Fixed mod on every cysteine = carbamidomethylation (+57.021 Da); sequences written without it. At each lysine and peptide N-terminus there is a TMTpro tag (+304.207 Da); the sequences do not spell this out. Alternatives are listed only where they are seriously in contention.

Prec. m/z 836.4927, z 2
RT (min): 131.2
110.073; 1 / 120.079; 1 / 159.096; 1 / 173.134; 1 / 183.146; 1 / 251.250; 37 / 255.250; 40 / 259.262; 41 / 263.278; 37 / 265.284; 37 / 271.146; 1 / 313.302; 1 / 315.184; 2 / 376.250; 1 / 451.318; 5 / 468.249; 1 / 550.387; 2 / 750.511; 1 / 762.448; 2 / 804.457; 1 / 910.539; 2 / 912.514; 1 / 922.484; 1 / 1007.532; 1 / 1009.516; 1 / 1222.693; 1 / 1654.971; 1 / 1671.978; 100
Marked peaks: 451.32 [y1 +K], 550.39 [y2 +V], 750.51 [y4 +SL], 910.54 [y5 +C], 376.25 [b1 +A], 762.45 [b4 +CLL], 922.48 [b5 +C], 1009.52 [b6 +S], 1671.98 [parent]
Candidates:
* ACLLCSLVK: 90%
Modified residues: only the fixed ones
Chemical formula: C61[13C]14H132N14[15N]4O19S2
Theoretical neutral mass: 1670.9709 Da
Precursor error: -0.0 ppm
Bond coverage: 6 of 8
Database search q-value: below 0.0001
Protein's organism: Cricetulus griseus
Precursor neutral mass: 1670.971 Da
Stretches of unproven order: C2-L4

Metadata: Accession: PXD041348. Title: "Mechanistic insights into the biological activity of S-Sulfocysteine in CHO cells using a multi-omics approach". Source organism: Cricetulus griseus. Recorded for this sample: run type: fraction series; strain: CHO-K1 GS; material: cells; extract: tryptic peptides, high pH reversed-phase fraction; fraction: fraction 4. Protease used: trypsin. Source instrument: timsTOF Pro.